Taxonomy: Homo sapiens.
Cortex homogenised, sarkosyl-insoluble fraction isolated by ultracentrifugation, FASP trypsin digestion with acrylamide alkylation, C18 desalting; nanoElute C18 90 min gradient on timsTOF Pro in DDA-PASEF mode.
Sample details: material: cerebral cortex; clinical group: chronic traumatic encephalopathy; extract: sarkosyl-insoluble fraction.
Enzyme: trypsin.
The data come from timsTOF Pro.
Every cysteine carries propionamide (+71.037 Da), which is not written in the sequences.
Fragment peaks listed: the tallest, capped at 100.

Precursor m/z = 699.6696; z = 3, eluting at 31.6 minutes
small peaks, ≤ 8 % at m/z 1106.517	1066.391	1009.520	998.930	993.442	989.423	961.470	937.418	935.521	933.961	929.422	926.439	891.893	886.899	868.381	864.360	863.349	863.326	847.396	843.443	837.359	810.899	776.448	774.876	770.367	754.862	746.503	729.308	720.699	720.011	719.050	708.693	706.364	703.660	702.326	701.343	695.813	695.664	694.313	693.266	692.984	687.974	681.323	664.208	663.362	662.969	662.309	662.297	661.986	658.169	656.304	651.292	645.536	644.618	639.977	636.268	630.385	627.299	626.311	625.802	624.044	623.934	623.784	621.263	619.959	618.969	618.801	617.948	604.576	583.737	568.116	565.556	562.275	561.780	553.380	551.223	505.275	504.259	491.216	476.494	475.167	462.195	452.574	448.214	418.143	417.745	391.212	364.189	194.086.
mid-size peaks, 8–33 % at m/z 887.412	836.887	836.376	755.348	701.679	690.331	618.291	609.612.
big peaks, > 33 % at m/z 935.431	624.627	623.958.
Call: LNPTYEEQDCGPPGRPPR
Estimated confidence: very strong, 99%
Formula: C89H137N27O30S | Calculated mass: 2095.9745 Da | Precursor mass error: +5.9 ppm | Explained intensity: 31% | Bonds covered: 9 of 17 | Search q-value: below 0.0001 | Species: Homo sapiens | Observed mass: 2095.987 Da
Matched peaks: y9++ 504.26, y10++ 561.78, y16+++ 623.96, y11++ 625.80, y12-H2O++ 681.32, y12++ 690.33, y13++ 754.86, y7 776.45, y14++ 836.38, b7 847.40, y15++ 886.90, y16-H2O++ 926.44, y16++ 935.43